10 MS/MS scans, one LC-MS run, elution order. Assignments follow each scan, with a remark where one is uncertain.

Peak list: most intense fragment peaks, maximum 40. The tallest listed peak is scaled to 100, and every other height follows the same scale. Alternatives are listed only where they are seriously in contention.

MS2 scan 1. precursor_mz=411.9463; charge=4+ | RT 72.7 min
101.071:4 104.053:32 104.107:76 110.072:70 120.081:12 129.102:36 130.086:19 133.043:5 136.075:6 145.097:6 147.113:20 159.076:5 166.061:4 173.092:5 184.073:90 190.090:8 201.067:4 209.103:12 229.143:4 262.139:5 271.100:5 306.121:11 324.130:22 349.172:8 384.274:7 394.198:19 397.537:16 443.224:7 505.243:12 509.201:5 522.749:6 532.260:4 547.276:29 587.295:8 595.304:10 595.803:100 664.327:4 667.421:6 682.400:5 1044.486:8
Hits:
1. MDAHPPRLFAC[Carbamidomethyl]SN[Deamidated]K, 0.99
Marked peaks: Imm-M = 104.053; Imm-H = 110.072; Imm-F = 120.081; y1-H2O = 129.102; y1-NH3 = 130.086; Imm-C(cam) = 133.043; y1 = 147.113; internal AH = 209.103; y2 = 262.139; internal DAH = 324.130; y3 = 349.172; y10+++ = 397.537; y11+++ = 443.224; y13+++ = 505.243; y4 = 509.201; y9++ = 547.276; y10-NH3++ = 587.295; y10++ = 595.803; y11++ = 664.327; internal PPRLFA = 682.400

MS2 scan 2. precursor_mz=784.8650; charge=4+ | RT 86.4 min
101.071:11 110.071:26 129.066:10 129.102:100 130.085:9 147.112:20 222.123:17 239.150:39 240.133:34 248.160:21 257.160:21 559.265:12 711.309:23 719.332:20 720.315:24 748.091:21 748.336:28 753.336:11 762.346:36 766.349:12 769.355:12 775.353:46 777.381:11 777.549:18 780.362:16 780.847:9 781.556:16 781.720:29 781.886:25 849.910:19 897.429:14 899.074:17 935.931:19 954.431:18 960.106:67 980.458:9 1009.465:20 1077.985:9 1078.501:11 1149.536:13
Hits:
1. KQPSHMEAAHFGDLGRSC[Carbamidomethyl]LDYQTQETK with an M+2 precursor, 0.90
Marked peaks: Imm-Q = 101.071; Imm-H = 110.071; y1-H2O = 129.102; y1-NH3 = 130.085; y1 = 147.112; b2-H2O = 239.150; b2-NH3 = 240.133; y2 = 248.160; b2 = 257.160; b10++ = 559.265; y20+++ = 766.349; b14++ = 775.353; y14++ = 849.910; y7 = 897.429; y16++ = 935.931; y25+++ = 960.106; b9 = 980.458; y17++ = 1009.465; y18++ = 1077.985

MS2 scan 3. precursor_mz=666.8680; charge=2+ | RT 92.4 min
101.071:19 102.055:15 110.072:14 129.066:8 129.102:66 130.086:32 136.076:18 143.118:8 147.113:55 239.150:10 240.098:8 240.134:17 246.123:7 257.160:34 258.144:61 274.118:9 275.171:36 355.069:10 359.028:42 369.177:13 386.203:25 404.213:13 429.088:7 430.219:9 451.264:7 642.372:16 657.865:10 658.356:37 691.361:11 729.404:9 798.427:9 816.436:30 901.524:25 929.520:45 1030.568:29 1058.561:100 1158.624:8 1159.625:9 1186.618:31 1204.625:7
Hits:
1. SWRVISSIEQK, 0.99
Marked peaks: Imm-Q = 101.071; Imm-E = 102.055; y1-H2O = 129.102; y1-NH3 = 130.086; y1 = 147.113; a2 = 246.123; y2-H2O = 257.160; y2-NH3 = 258.144; b2 = 274.118; y2 = 275.171; y3-H2O = 386.203; y3 = 404.213; b3 = 430.219; b5 = 642.372; p-H2O++ = 657.865; p-NH3++ = 658.356; y6 = 691.361; b6 = 729.404; b7-H2O = 798.427; b7 = 816.436; a8 = 901.524; b8 = 929.520; a9 = 1030.568; b9 = 1058.561; a10 = 1158.624; a10 M+1 = 1159.625; b10 = 1186.618

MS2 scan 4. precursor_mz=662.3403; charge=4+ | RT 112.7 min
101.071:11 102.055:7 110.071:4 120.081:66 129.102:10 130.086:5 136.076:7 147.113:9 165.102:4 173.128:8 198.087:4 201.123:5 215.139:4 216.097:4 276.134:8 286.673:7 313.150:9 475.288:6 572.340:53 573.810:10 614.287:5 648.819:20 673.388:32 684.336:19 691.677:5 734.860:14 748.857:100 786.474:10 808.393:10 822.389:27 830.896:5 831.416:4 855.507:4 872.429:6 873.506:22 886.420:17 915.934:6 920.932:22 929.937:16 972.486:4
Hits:
1. INAERSRGEGPEAEFQSLTPSQIK with an M+2 precursor, 0.90
Marked peaks: Imm-Q = 101.071; Imm-E = 102.055; Imm-F = 120.081; y1-H2O = 129.102; y1-NH3 = 130.086; y1 = 147.113; internal SL-CO = 173.128; internal QS-H2O = 198.087; internal SL = 201.123; internal LT = 215.139; internal QS = 216.097; internal FQ = 276.134; y5++ = 286.673; internal PSQ = 313.150; y4 = 475.288; y5 = 572.340; b12++ = 648.819; y6 = 673.388; b13++ = 684.336; b19+++ = 691.677; b14++ = 748.857; y7 = 786.474; b15++ = 822.389; y16-NH3++ = 872.429; y8 = 873.506; b16++ = 886.420; b17-H2O++ = 920.932; b17++ = 929.937

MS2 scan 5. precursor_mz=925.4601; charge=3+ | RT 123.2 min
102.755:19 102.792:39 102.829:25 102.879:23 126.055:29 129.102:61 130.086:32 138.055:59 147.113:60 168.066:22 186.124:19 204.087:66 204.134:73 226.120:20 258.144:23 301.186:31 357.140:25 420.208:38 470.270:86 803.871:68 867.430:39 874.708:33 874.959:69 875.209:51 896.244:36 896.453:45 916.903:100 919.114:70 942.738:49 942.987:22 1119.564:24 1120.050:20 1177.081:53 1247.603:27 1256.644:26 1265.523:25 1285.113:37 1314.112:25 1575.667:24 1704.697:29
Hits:
1. GDILRIRDKPEEQWWNAEDSEGK with an M+3 precursor, 0.55
2. another sequence or form, 0.45
Marked peaks: y1-H2O = 129.102; y1-NH3 = 130.086; y1 = 147.113; y2-H2O = 186.124; y2 = 204.134; a3 = 258.144; y4 = 420.208; b8++ = 470.270; y15++ = 916.903; y14 = 1704.697

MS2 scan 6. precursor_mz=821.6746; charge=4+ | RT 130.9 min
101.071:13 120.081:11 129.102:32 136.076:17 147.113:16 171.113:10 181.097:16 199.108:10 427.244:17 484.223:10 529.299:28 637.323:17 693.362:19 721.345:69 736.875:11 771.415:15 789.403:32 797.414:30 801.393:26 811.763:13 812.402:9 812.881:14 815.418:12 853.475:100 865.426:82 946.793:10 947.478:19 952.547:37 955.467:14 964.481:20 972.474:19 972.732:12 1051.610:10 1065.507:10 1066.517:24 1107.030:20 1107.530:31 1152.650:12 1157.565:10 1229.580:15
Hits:
1. RNDSTRLTQAEISEQPTMATVVPQVPTSPK with an M+2 precursor, 0.90
Marked peaks: Imm-Q = 101.071; y1-H2O = 129.102; y1 = 147.113; internal PT-CO = 171.113; internal PT-H2O = 181.097; internal PT = 199.108; y8++ = 427.244; y5 = 529.299; b12++ = 693.362; b13++ = 736.875; b14++ = 801.393; y8 = 853.475; b15++ = 865.426; y9 = 952.547; b17-H2O++ = 955.467; b17++ = 964.481; y10 = 1051.610; b19++ = 1065.507; b20-H2O++ = 1107.030; b20-NH3++ = 1107.530; y11 = 1152.650

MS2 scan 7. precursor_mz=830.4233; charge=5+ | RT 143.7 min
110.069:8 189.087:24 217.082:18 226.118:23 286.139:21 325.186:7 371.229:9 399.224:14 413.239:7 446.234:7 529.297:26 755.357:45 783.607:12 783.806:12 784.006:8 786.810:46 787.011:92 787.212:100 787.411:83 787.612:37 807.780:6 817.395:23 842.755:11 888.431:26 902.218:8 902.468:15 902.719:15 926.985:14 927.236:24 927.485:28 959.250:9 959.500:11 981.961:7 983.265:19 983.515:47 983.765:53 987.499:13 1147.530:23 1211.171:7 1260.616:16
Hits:
1. SEPQVEIIVSRPIGDIPRIPESSHPPLESSSSSFESQK with an M+2 precursor, 0.40
2. SEPQ[Deamidated]VEIIVSRPIGDIPRIPESSHPPLESSSSSFESQK with an M+1 precursor, 0.20
3. another sequence or form, 0.40
Marked peaks (best match): Imm-H = 110.069; a2 = 189.087; b2 = 217.082; a3 = 286.139; y14++ = 755.357; y36^5 = 786.810; y36^5 M+1 = 787.011; y36^5 M+2 = 787.212; y36^5 M+3 = 787.411; y23+++ = 842.755

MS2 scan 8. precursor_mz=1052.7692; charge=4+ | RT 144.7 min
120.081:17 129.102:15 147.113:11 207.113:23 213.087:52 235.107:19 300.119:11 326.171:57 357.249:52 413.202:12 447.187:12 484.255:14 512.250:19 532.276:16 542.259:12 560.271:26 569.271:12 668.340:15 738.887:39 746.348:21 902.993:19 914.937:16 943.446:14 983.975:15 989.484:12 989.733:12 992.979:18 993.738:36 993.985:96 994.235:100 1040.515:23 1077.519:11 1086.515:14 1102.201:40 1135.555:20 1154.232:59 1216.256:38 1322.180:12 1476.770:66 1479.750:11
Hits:
1. FSPDLWGVSVC[Carbamidomethyl]TVDGQRHSTGDTKVPFC[Carbamidomethyl]LQSC[Carbamidomethyl]VKPLK with an M+2 precursor, 0.90
Marked peaks: Imm-F = 120.081; y1-H2O = 129.102; y1 = 147.113; a2 = 207.113; internal PD = 213.087; b2 = 235.107; internal SPD = 300.119; internal PDL = 326.171; y3 = 357.249; internal SPDL = 413.202; b4 = 447.187; internal PDLW = 512.250; a5 = 532.276; b5-H2O = 542.259; b5 = 560.271; internal PDLWG = 569.271; internal PDLWGV = 668.340; y12++ = 738.887; b6 = 746.348; y15++ = 902.993; y35++++ = 993.738; y35++++ M+1 = 993.985; y35++++ M+2 = 994.235; y29+++ = 1102.201; y31+++ = 1154.232; y32+++ = 1216.256; y23++ = 1322.180; y12 = 1476.770; y26++ = 1479.750

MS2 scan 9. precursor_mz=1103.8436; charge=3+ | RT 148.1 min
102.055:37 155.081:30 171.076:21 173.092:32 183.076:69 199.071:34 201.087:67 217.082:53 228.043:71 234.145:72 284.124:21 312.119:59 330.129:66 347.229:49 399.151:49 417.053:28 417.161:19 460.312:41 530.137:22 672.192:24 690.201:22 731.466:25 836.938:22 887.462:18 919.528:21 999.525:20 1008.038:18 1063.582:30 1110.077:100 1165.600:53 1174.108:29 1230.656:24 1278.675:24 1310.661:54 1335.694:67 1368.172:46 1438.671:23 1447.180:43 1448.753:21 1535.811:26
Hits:
1. ESESC[Carbamidomethyl]D[Dehydrated]C[Carbamidomethyl]LQGFQLTHSLGGGTGSGMGTLLISK, 0.40
2. ESE[Dehydrated]SC[Carbamidomethyl]DC[Carbamidomethyl]LQGFQLTHSLGGGTGSGMGTLLISK, 0.20
3. ESES[Dehydrated]C[Carbamidomethyl]DC[Carbamidomethyl]LQGFQLTHSLGGGTGSGMGTLLISK, 0.20
4. another sequence or form, 0.20
Marked peaks (best match): a1 = 102.055; b2-H2O = 199.071; b2 = 217.082; y2 = 234.145; y3 = 347.229; y4 = 460.312; b6-H2O = 672.192; b6 = 690.201; y7 = 731.466; y18++ = 836.938; y19++ = 887.462; y9 = 919.528; y21-NH3++ = 999.525; y21++ = 1008.038; y11 = 1063.582; y23++ = 1110.077; y24-NH3++ = 1165.600; y24++ = 1174.108; y25++ = 1230.656; y14 = 1278.675; y26++ = 1310.661; y15 = 1335.694; y17 = 1535.811

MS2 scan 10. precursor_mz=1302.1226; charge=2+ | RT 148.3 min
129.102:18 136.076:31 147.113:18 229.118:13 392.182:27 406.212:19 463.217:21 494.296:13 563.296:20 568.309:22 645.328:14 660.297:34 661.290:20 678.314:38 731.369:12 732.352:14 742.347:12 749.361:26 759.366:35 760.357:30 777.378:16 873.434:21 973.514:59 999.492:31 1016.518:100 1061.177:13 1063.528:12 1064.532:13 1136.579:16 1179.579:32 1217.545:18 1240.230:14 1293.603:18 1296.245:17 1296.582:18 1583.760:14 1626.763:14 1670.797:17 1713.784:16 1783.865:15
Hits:
1. DLYANTVLSGGTTMYPGIADR[Deamidated]MQK, 0.90
Marked peaks: y1-H2O = 129.102; Imm-Y = 136.076; y1 = 147.113; b2 = 229.118; b3 = 392.182; y3 = 406.212; b4 = 463.217; y4 = 563.296; b6-H2O = 660.297; b6-NH3 = 661.290; b6 = 678.314; y6 = 749.361; b7-H2O = 759.366; b7-NH3 = 760.357; b7 = 777.378; b8-NH3 = 873.434; y9-NH3 = 999.492; y9 = 1016.518; y10 = 1179.579; p-NH3++ = 1293.603; y15 = 1626.763; y16 = 1713.784

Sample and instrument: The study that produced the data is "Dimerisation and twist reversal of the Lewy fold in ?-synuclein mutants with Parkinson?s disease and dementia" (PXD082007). This sample is of Homo sapiens origin. Conditions of this sample: material: brain; extract: sarkosyl-insoluble fraction; clinical group: Parkinson's disease; method: label-free LC-MS/MS, Q Exactive Plus. The digest was prepared with trypsin. Fragmented by HCD.